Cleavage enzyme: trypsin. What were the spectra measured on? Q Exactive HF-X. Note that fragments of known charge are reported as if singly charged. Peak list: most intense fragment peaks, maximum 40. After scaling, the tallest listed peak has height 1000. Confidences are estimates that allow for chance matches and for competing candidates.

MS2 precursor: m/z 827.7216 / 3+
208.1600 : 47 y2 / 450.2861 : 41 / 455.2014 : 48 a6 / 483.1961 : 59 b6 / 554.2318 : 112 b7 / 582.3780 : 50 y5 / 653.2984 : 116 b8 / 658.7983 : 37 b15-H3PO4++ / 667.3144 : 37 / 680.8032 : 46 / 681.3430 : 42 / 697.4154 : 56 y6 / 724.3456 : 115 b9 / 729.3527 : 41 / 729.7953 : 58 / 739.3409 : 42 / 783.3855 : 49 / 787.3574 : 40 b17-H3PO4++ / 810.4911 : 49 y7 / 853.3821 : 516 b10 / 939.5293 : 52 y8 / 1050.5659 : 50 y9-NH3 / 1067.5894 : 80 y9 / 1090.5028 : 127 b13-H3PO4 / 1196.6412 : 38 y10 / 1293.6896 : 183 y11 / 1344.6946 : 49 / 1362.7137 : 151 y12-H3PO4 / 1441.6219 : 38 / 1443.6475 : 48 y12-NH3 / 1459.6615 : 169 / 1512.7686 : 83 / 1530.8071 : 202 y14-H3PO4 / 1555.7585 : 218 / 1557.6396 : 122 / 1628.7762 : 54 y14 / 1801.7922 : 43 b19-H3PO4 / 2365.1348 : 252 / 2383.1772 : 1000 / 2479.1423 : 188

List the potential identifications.
SGGSGHAVAEPAS[Phospho]PEQELDQNK[Label:2H(4)]GK[Label:2H(4)] (high)

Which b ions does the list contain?
b6, b7, b8, b9 and b10.